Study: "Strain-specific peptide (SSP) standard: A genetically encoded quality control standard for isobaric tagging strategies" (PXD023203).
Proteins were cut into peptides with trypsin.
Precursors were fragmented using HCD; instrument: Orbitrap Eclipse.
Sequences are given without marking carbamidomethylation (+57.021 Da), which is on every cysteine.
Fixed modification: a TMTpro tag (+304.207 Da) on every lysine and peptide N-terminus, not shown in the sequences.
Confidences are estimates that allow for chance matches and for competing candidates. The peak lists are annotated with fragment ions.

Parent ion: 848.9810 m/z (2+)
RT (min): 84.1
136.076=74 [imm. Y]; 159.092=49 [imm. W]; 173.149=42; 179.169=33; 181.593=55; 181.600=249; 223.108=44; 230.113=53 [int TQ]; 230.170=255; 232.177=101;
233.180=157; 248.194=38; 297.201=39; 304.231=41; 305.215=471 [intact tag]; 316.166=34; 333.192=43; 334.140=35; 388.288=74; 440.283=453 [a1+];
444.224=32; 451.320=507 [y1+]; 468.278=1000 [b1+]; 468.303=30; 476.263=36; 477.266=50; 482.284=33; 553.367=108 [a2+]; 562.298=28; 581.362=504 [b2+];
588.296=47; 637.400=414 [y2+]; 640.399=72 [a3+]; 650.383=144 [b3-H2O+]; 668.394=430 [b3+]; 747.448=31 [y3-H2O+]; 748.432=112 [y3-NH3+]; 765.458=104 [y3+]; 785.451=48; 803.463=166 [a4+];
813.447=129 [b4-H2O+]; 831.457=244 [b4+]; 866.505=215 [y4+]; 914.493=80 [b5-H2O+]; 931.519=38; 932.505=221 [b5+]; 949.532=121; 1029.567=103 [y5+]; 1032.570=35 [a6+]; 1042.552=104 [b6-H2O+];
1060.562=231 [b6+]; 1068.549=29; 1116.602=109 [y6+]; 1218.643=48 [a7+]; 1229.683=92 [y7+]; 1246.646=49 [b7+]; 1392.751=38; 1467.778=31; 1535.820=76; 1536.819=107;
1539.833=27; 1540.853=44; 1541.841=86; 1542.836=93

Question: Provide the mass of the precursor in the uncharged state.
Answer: Computed: 1695.947 Da. Method: (m/z − 1.00728) × 2.

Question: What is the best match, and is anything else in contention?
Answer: YLSYTQWK, very strong, 99%

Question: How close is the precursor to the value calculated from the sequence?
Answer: Since the calculated m/z is 848.9813, the error works out to -0.4 ppm.

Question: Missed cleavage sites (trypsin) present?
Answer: Zero missed sites.

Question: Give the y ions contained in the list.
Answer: y1, y2, y3, y4, y5, y6 and y7.

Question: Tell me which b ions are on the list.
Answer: b1, b2, b3, b4, b5, b6 and b7.